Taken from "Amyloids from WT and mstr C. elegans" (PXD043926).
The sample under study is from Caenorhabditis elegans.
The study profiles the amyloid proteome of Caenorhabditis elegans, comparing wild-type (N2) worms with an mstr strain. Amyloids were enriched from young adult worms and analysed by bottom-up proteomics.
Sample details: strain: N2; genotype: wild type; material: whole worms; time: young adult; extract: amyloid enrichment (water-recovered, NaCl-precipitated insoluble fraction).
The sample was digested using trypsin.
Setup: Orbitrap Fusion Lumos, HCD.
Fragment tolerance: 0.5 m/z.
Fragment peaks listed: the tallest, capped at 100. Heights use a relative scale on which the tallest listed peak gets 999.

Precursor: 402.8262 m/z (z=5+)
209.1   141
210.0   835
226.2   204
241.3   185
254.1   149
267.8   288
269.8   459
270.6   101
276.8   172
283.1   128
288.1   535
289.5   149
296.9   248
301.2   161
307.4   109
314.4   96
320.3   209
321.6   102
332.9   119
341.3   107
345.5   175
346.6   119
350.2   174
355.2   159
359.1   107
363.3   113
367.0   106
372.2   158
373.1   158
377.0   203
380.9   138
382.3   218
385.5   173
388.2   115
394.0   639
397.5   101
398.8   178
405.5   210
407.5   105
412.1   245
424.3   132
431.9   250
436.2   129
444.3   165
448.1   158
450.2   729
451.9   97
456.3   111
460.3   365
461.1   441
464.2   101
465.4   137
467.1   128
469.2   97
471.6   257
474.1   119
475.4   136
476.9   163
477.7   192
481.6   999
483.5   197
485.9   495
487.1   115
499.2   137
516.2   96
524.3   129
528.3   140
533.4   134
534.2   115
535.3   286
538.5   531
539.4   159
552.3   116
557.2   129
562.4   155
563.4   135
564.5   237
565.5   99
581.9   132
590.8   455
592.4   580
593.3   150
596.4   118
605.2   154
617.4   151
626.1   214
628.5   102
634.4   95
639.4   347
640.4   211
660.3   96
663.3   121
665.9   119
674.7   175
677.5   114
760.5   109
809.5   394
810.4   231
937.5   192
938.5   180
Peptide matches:
1. AGSRYQPANKQGLTHLIR	firm
PTMs: none; Elemental formula: C87H144N30O25; Calculated mass: 2009.0919 Da; Precursor mass error: +1.4 ppm; Backbone bonds with an ion: 11 of 17; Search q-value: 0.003; Protein match: Peptidase_M16 domain-containing protein (ucr-2.1, G5EDD1); Residues: 68-85; Protein's organism: Caenorhabditis elegans; Precursor neutral mass: 2009.095 Da; Order not fixed by the main ion series: A1-R4, G12-L13, H15-L16, I17-R18
Fragment ions:
288.1: y_2+
538.5: y_4+
269.8: y_4++
639.4: y_5+
809.5: y_7+
937.5: y_8+
533.4: y_9++
590.8: y_10++
394.0: y_10+++
626.1: y_11++
674.7: y_12++
450.2: y_12+++
372.2: b_4+
535.3: b_5+
663.3: b_6+
760.5: b_7+
592.4: b_11-H2O++
539.4: y_4+ isotope
810.4: y_7+ isotope